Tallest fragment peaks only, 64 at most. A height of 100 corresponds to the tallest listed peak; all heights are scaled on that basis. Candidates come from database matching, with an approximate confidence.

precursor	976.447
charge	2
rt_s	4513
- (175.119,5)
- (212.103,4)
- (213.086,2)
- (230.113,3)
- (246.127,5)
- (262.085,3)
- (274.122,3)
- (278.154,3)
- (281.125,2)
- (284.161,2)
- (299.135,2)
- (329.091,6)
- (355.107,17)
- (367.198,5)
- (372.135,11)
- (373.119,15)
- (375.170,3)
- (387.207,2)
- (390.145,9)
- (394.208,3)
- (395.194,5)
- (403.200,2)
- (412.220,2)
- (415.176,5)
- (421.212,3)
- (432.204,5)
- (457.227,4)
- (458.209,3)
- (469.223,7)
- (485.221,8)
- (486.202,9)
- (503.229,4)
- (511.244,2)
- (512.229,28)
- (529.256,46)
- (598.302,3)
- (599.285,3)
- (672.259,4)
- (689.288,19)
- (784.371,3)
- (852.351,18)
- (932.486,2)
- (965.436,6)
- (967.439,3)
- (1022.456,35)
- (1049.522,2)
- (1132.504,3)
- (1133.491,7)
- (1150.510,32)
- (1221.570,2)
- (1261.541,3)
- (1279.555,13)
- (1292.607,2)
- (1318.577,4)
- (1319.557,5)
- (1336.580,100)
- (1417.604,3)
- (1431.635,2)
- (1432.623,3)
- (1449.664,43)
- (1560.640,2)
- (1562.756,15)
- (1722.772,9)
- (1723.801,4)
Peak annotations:
175.119,y1
212.103,b2-H2O
213.086,b2-NH3
230.113,b2
246.127,int. C(+57.02)L-CO
262.085,int. TC(+57.02)
274.122,int. C(+57.02)L
372.135,b3-H2O
373.119,b3-NH3
375.170,int. TC(+57.02)L
387.207,int. C(+57.02)LL
390.145,b3
415.176,y3-NH3
432.204,y3
485.221,b4-H2O
486.202,b4-NH3
503.229,b4
511.244,y4-H2O
512.229,y4-NH3
529.256,y4
598.302,b5-H2O
599.285,b5-NH3
672.259,y5-NH3
689.288,y5
784.371,b7-H2O
852.351,y6
965.436,y7
967.439,p-H2O++
1022.456,y8
1133.491,y9-NH3
1150.510,y9
1261.541,y10-H2O
1279.555,y10
1318.577,y11-H2O
1319.557,y11-NH3
1336.580,y11
1449.664,y12
1562.756,y13
1722.772,y14
ID: QTC(+57.02)LLGEQGLYC(+57.02)PPC(+57.02)R (confident)
PTMs: carbamidomethylation on C3, carbamidomethylation on C12 and carbamidomethylation on C15; Elemental formula: C81H130N24O26S3; Calculated monoisotopic mass: 1950.8750 Da; Matched intensity: 84%; Bond coverage: 13 of 15; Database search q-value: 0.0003; Observed mass: 1950.879 Da; Specificity: one end was not made by the enzyme

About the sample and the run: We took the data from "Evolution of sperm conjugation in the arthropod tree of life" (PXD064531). Recorded for this sample: organism: Cuerna striata; material: spermatostyles (pooled from several males); extract: SDS-PAGE gel slice, in-gel tryptic digest; fraction: gel slice 4. The peptides result from digestion with trypsin. Run on Orbitrap Fusion Lumos.